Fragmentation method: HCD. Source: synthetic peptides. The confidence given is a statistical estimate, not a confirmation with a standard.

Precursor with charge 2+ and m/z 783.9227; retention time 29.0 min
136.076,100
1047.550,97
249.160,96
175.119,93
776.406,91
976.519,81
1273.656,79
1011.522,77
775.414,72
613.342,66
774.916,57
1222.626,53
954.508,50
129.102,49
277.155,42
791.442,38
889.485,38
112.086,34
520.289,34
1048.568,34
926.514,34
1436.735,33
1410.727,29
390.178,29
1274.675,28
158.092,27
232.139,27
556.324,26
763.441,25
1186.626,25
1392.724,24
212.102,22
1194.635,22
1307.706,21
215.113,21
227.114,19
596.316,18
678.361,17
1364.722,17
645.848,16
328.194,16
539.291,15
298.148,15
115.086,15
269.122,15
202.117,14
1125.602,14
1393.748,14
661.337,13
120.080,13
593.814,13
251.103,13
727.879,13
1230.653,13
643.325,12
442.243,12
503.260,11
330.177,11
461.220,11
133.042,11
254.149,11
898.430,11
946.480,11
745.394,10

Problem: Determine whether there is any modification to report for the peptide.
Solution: Modifications to report: none.

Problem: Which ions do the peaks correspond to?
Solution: 175.119 y1 +R | 232.139 y2 +G | 556.324 y5 +PNI | 613.342 y6 +G | 776.406 y7 +Y | 889.485 y8 +L | 976.519 y9 +S | 1047.550 y10 +A | 645.848 y12(2+) +SR | 277.155 b2 +IY | 520.289 b4 +SR | 678.361 b6 +AS | 791.442 b7 +L | 954.508 b8 +Y | 1011.522 b9 +G | 1222.626 b11 +PN | 1392.724 b13 +IG | 158.092 y1-NH3 | 215.113 y2-NH3 | 328.194 y3-NH3 | 442.243 y4-NH3 | 539.291 y5-NH3 | 596.316 y6-NH3 | 1186.626 y11-NH3 | 593.814 y11-NH3(2+) | 1273.656 y12-NH3 | 1436.735 y13-NH3 | 503.260 b4-NH3 | 661.337 b6-NH3 | 249.160 a2 | 763.441 a7 | 926.514 a8 | 774.916 p-H2O(2+) | 775.414 p-NH3(2+) | 212.102 internal-PN | 251.103 internal-YS | 112.086 immonium R-NH3 | 136.076 immonium Y

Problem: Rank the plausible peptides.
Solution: IYSRASLYGPNIGR, probability 0.99